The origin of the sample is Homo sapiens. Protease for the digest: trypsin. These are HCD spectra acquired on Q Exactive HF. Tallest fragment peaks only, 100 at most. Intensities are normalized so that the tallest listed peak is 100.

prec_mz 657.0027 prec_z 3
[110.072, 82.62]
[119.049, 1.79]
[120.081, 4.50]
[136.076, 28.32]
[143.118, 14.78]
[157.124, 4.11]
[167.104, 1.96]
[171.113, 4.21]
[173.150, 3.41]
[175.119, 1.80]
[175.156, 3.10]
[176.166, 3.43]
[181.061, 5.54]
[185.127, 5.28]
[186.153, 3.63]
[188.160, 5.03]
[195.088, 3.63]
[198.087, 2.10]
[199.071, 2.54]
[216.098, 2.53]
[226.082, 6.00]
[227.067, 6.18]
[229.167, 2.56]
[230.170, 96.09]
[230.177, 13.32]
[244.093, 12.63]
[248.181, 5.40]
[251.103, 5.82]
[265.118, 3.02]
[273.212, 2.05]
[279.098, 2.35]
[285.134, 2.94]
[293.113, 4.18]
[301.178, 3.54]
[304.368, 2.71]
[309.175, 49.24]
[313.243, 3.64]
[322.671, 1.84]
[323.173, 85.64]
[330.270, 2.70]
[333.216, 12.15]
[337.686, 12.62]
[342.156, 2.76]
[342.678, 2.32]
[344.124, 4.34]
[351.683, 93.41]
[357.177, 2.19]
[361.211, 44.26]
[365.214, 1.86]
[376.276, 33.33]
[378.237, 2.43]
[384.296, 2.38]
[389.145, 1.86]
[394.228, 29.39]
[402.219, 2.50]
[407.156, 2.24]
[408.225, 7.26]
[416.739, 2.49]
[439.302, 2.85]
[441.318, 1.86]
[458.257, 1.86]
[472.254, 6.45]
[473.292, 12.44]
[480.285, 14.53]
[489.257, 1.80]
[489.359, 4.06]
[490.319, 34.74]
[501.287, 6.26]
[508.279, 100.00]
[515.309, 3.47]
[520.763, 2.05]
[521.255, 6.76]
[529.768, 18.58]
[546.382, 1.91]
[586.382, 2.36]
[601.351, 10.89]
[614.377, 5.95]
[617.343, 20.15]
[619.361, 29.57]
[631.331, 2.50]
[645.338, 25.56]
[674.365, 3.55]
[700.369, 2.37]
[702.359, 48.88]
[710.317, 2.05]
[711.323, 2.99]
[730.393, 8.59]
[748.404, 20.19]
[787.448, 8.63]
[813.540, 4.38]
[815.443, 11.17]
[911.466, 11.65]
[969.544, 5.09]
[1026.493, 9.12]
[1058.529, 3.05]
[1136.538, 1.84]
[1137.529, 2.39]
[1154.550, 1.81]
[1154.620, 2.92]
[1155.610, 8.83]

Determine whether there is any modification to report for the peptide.
Yes: a TMT 6/10/11-plex tag on the N-terminus and a TMT 6/10/11-plex tag on K12.

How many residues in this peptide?
It contains 12 residues.

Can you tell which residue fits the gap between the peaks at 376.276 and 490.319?
The gap equals 114.043 and corresponds to asparagine (N), which has a residue mass of 114.043.

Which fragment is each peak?
376.276 -> y1; 490.319 -> y2; 619.361 -> y3; 748.404 -> y4; 911.466 -> y5; 1026.493 -> y6; 1154.550 -> y7; 361.211 -> b1; 508.279 -> b2; 645.338 -> b3; 323.173 -> b3^2; 702.359 -> b4; 351.683 -> b4^2; 815.443 -> b5; 408.225 -> b5^2; 472.254 -> b6^2; 1058.529 -> b7; 529.768 -> b7^2; 473.292 -> y2-NH3; 601.351 -> y3-H2O; 301.178 -> y3-H2O^2; 730.393 -> y4-H2O; 1136.538 -> y7-H2O; 1137.529 -> y7-NH3; 342.678 -> b4-H2O^2; 520.763 -> b7-H2O^2; 521.255 -> b7-NH3^2; 333.216 -> a1; 480.285 -> a2; 617.343 -> a3; 674.365 -> a4; 787.448 -> a5; 143.118 -> GI-CO internal; 171.113 -> GI internal; 195.088 -> HG internal; 216.098 -> QD-CO internal; 244.093 -> QD internal; 251.103 -> DY-CO internal; 265.118 -> YE-CO internal; 279.098 -> DY internal; 285.134 -> FH internal; 293.113 -> YE internal; 342.156 -> FHG internal; 357.177 -> IQD internal; 407.156 -> QDY internal; 110.072 -> immonium H; 120.081 -> immonium F; 136.076 -> immonium Y; 230.170 -> cleaved tag

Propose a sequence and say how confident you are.
1. [TMT6plex]-MFHGIQDYEENK[TMT6plex] (confidence 99%)

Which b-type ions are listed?
b1, b2, b3, b4, b5, b6 and b7.